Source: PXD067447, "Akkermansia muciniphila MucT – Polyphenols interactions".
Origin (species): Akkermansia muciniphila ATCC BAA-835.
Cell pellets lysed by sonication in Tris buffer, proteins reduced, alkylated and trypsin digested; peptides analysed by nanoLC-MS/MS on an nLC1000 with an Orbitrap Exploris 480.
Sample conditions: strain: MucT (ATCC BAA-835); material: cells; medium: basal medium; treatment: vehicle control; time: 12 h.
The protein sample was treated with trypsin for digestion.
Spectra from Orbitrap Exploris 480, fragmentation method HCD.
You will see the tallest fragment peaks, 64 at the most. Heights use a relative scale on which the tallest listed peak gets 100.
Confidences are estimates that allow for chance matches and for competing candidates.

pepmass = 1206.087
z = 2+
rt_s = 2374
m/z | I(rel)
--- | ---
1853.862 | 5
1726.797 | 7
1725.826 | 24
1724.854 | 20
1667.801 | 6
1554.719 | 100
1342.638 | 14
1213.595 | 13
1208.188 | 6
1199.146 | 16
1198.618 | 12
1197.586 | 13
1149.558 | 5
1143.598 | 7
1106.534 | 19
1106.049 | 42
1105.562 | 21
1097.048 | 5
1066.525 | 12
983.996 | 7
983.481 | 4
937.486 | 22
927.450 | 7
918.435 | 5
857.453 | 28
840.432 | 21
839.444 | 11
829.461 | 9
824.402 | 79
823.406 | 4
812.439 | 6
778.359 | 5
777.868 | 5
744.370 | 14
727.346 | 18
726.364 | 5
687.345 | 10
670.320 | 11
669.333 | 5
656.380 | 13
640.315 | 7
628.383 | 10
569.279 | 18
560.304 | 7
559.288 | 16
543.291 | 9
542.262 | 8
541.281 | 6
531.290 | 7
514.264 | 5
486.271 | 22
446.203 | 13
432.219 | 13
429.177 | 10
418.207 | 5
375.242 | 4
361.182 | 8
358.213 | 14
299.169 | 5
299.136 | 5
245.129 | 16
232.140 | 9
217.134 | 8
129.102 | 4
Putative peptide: NSPFLQGLPDEFELPSAHAEGR
Match confidence: 99%
Mods: none; Theoretical neutral mass: 2410.1553 Da; Bond coverage: 17 of 21; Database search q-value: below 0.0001; Taxon: Akkermansia muciniphila; Measured neutral mass: 2410.159 Da
Ion assignments:
- 1554.719: y14
- 824.402: y8
- 857.453: b8
- 937.486: y9
- 486.271: int PFLQ
- 840.432: b8-NH3
- 727.346: y7
- 569.279: y5
- 559.288: b5
- 245.129: int PF
- 744.370: b7
- 1342.638: y12
- 358.213: int PFL
- 446.203: b4
- 656.380: int PFLQGL
- 432.219: y4
- 1213.595: y11
- 1197.586: p-NH3++
- 1066.525: y10
- 839.444: b8-H2O
- 670.320: b6-NH3
- 687.345: b6
- 429.177: b4-NH3
- 829.461: a8
- 232.140: y2
- 543.291: int PFLQG
- 542.262: b5-NH3
- 217.134: int PF-CO
- 361.182: y3
- 640.315: y6
- 531.290: a5
- 541.281: b5-H2O
- 1667.801: y15
- 418.207: a4
- 299.136: b3
- 726.364: b7-H2O
- 669.333: b6-H2O
- 777.868: y14++
- 918.435: y17-NH3++
- 299.169: int LQG
- 983.481: y18++